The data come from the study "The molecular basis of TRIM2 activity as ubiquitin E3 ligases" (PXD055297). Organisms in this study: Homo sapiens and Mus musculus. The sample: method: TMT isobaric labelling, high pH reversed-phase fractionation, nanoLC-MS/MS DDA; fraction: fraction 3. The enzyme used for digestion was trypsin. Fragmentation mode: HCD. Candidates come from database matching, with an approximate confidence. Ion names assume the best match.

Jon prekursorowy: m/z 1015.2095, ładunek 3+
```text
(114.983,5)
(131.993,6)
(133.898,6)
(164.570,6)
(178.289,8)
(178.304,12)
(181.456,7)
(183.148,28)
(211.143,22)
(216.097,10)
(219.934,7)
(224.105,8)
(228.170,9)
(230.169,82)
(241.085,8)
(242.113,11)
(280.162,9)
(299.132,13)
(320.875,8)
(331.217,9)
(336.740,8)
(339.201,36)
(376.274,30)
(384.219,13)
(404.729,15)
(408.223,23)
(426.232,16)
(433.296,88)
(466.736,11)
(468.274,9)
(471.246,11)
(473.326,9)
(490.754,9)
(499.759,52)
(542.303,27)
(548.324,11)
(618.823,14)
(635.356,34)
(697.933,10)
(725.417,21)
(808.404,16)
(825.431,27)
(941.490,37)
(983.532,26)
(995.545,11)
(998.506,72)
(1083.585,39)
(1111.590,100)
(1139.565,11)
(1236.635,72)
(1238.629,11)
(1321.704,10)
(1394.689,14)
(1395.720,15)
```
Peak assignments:
- 183.15: internal IP-28
- 211.14: internal IP
- 216.10: internal QS
- 224.11: internal PGS-18
- 230.17: tag ion
- 242.11: internal PGS
- 299.13: internal PGSG
- 331.22: b(1)
- 339.20: internal PLQ
- 376.27: y(1)
- 404.73: b(6)-18^2+
- 426.23: internal PLQS
- 433.30: y(2)
- 468.27: b(2)
- 471.25: b(7)^2+
- 490.75: b(8)-18^2+
- 499.76: b(8)^2+
- 548.32: y(3)
- 618.82: y(10)^2+
- 635.36: y(4)
- 725.42: b(5)
- 808.40: y(5)-17
- 825.43: y(5)
- 941.49: b(7)
- 995.55: y(7)
- 998.51: b(8)
- 1111.59: b(9)
- 1236.64: y(10)
- 1394.69: y(12)
Rank 1: [TMT6plex]-THSGLTDGIPLQSISAPGSGIW[Trp->Kynurenin]SDGK[TMT6plex] (confidence 90%)
Mods: a TMT 6/10/11-plex tag on the N-terminus, oxidation to kynurenine on W22 and a TMT 6/10/11-plex tag on K26; Calculated mass: 3042.6028 Da; Intensity explained: 74%; Bonds covered: 14 of 25; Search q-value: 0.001; Neutral mass: 3042.607 Da